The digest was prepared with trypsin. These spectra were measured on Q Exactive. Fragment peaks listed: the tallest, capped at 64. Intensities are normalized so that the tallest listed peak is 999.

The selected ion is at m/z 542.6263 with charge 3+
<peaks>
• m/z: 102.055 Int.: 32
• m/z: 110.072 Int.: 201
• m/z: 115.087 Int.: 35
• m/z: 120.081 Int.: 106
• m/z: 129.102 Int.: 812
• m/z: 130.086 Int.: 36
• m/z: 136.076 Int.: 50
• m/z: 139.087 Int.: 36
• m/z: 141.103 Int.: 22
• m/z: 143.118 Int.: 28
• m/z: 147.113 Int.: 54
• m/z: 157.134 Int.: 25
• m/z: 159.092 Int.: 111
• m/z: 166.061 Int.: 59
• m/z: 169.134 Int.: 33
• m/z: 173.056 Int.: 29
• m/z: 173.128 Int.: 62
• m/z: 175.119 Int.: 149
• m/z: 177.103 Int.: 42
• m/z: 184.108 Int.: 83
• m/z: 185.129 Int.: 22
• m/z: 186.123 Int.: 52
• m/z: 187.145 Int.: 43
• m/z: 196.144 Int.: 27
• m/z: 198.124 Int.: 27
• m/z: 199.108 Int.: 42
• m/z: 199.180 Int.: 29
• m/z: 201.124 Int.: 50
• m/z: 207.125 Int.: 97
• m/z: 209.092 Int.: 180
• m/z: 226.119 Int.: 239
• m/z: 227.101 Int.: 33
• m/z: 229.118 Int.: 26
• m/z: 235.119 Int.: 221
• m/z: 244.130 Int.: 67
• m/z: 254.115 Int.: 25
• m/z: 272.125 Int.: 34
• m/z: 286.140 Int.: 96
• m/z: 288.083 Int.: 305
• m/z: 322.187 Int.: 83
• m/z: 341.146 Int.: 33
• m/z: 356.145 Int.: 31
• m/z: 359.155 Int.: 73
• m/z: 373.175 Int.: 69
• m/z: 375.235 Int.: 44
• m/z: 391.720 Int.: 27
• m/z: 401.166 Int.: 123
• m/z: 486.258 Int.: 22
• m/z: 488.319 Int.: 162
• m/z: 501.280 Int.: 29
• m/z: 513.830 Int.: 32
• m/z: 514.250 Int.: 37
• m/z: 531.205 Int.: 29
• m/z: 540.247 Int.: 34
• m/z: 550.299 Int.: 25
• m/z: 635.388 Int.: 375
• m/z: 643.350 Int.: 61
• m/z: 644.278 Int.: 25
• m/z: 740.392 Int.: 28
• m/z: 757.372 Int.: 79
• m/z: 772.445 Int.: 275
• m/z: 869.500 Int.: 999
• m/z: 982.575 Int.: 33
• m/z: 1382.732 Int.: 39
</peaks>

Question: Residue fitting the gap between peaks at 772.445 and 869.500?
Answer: The gap amounts to 97.055; the matching residue is proline (P) at residue mass 97.053.

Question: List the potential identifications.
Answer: DKN(deam)GDLLPHFITVR [98%]

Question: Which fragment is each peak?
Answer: 175.119 -> y1, 375.235 -> y3, 488.319 -> y4, 635.388 -> y5, 772.445 -> y6, 869.500 -> y7, 982.575 -> y8, 1382.732 -> y12, 244.130 -> b2, 359.155 -> b3, 531.205 -> b5, 757.372 -> b7, 226.119 -> b2-H2O, 227.101 -> b2-NH3, 341.146 -> b3-H2O, 173.056 -> internal N(deam)G, 173.128 -> internal TV-CO, 201.124 -> internal TV, 207.125 -> internal PH-CO, 229.118 -> internal DL, 235.119 -> internal PH, 286.140 -> internal GDL, 288.083 -> internal N(deam)GD, 401.166 -> internal N(deam)GDL, 110.072 -> immonium H, 120.081 -> immonium F

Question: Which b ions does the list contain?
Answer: b2, b3, b5 and b7.

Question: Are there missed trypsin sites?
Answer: 1, namely after K2.

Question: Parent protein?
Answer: Glycine--tRNA ligase beta subunit (glyS, P54381), residues 289 to 302.